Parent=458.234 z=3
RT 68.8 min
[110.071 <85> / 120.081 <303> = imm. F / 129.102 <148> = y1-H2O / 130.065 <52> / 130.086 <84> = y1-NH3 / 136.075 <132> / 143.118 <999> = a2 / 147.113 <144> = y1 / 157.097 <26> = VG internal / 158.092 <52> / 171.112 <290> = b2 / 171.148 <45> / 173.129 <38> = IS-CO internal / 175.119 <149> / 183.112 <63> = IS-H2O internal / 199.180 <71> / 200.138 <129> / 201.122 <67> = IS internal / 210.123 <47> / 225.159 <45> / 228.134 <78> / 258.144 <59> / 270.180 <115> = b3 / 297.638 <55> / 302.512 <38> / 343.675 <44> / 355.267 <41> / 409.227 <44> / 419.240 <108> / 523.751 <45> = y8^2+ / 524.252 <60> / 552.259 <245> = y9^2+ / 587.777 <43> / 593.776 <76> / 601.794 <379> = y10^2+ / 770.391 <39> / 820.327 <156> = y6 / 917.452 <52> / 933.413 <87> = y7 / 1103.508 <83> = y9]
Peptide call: AVVGLISQFC(+57.02)EK plus a sodium ion in place of a proton (+21.982 Da), site not determined
ID confidence: high, 90%
Source protein: Apolipophorins (100120378, A0A7M7G5E8); Observed mass: 1371.680 Da

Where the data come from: Taxonomy: Nasonia vitripennis. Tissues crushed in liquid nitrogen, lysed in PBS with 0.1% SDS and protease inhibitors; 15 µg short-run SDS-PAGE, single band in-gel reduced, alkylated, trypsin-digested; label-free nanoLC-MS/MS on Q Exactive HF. For digestion, trypsin was used. The instrument was Q Exactive HF.